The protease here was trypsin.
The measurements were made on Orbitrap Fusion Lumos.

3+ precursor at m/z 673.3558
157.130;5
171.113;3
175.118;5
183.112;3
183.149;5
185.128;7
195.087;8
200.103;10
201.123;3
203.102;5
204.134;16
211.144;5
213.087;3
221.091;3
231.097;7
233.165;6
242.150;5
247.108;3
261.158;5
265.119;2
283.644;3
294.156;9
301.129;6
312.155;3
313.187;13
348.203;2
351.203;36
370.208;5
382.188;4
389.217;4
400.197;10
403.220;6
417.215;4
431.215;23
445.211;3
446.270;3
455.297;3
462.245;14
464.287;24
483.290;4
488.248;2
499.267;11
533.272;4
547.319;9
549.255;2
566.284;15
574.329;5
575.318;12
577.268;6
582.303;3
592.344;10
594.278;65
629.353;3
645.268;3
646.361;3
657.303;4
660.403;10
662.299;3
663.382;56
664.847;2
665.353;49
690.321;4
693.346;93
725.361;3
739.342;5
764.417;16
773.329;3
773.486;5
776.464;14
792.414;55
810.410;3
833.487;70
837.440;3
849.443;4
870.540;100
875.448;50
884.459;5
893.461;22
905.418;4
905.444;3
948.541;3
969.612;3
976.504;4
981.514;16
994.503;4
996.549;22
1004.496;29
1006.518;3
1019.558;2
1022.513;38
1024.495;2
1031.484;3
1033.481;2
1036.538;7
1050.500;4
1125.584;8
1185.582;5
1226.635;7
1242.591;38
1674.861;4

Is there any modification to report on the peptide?
No, none to report.

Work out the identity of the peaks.
204.134: y2 | 351.203: y3 | 464.287: y4 | 592.344: y5 | 663.382: y6 | 776.464: y7 | 833.487: y8 | 996.549: y9 | 1125.584: y10 | 1226.635: y11 | 195.087: b2 | 294.156: b3 | 431.215: b4 | 594.278: b5 | 693.346: b6 | 792.414: b7 | 893.461: b8 | 1022.513: b9 | 1242.591: b11 | 575.318: y5-NH3 | 646.361: y6-NH3 | 875.448: b8-H2O | 1004.496: b9-H2O | 403.220: a4 | 566.284: a5 | 665.353: a6 | 764.417: a7 | 171.113: internal GI | 183.112: internal VT-H2O | 185.128: internal IA | 200.103: internal AQ | 201.123: internal VT | 203.102: internal TE-CO | 213.087: internal TE-H2O | 221.091: internal YG | 231.097: internal TE | 242.150: internal QL | 301.129: internal HY | 313.187: internal IAQ | 370.208: internal GIAQ | 400.197: internal VHY | 499.267: internal VHYV

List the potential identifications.
GHVHYVVTEYGIAQLFGK (prob. 99%)
Probable second peptide in the scan: LFQSGQFNQVPLITGITR/3 at m/z 673.71, with 175.118: y1 | 261.158: b2 | 389.217: b3 | 446.270: y4 | 533.272: b5 | 547.319: y5 | 660.403: y6 | 773.486: y7 | 870.540: y8 | 969.612: y9 | 1050.500: b9